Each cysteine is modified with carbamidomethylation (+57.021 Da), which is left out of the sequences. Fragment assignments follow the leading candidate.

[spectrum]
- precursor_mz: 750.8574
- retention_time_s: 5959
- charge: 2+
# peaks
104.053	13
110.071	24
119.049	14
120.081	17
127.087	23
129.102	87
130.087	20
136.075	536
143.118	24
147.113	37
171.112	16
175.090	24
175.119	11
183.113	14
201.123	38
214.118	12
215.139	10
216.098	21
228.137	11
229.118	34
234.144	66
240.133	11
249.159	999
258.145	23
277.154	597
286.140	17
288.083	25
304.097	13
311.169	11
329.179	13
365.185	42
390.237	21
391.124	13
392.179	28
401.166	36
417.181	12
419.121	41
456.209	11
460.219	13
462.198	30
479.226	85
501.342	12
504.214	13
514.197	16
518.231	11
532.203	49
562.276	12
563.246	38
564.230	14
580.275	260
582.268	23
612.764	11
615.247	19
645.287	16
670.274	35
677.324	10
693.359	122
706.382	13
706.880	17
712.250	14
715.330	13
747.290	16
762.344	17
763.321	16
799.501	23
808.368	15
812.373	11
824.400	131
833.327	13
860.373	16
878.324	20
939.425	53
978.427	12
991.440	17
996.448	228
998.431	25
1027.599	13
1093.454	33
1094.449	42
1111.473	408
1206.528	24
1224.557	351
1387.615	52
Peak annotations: 147.113 y_1; 234.144 y_2; 365.185 y_3; 479.226 y_4; 580.275 y_5; 693.359 y_6; 824.400 y_7; 939.425 y_8; 996.448 y_9; 1111.473 y_10; 1224.557 y_11; 1387.615 y_12; 277.154 b_2; 390.237 b_3; 129.102 y_1-H2O; 130.087 y_1-NH3; 462.198 y_4-NH3; 563.246 y_5-NH3; 978.427 y_9-H2O; 1093.454 y_10-H2O; 1094.449 y_10-NH3; 249.159 a_2; 201.123 ID-CO internal; 215.139 IT internal; 216.098 TN internal; 229.118 ID internal; 286.140 IDG internal; 288.083 DGD internal; 304.097 GDM internal; 311.169 ITN-H2O internal; 329.179 ITN internal; 392.179 YID internal; 401.166 IDGD internal; 417.181 GDMI internal; 419.121 DGDM internal; 460.219 MITN internal; 104.053 imm M; 136.075 imm Y
Sequence: IYIDGDMITNMSK (confident)
PTMs: none
Elemental formula: C64H105N15O22S2
Monoisotopic mass: 1499.7000 Da
Mass error: +0.2 ppm
Bonds covered: 12 of 12

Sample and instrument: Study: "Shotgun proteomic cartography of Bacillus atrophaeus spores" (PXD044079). The sample material stems from Bacillus atrophaeus ATCC 9372. Experimental condition: strain: ATCC 9372; material: spores; extract: SDS-PAGE single band, trypsin digest. Proteins were cut into peptides with trypsin. Measured on Q Exactive HF.